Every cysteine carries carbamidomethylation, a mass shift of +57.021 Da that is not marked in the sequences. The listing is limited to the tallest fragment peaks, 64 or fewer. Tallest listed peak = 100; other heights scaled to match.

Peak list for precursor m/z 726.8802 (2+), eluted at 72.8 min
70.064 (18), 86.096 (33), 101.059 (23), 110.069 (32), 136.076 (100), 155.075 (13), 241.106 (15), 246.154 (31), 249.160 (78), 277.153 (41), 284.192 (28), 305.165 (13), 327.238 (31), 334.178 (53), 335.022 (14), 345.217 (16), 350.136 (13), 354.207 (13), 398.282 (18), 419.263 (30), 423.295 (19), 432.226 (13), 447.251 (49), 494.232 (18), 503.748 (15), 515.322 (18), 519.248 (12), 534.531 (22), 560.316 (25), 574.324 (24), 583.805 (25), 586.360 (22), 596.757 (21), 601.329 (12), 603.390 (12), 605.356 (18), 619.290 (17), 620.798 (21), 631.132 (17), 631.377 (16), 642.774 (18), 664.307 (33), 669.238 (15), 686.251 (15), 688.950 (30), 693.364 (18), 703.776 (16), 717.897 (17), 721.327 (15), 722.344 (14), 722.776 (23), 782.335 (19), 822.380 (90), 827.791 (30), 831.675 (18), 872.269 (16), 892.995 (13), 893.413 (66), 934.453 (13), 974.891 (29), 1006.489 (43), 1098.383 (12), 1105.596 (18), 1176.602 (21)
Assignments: imm L/I (86.096); imm Y (136.076); y2 (246.154); a2 (249.160); b2 (277.153); b3 (334.178); y4 (432.226); y10++ (503.748); b6 (631.377); y6 (664.307); y7 (721.327); y8 (822.380); y9 (893.413); y10 (1006.489); y12 (1176.602)
Putative peptide: YLGLLATGMTADAR
Posterior probability: 99%
Close rivals: none close
Modifications: none; Formula: C63H105N17O20S; Mass error: +1.1 ppm; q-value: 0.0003

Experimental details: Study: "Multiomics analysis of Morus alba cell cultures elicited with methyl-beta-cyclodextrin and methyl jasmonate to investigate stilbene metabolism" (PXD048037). The sample is from Morus alba. Recorded for this sample: material: suspension culture cells; extract: total protein, phenol extraction, tryptic digest. Protein digestion was performed with trypsin. Spectra from 6550 iFunnel Q-TOF LC/MS, fragmentation method CID.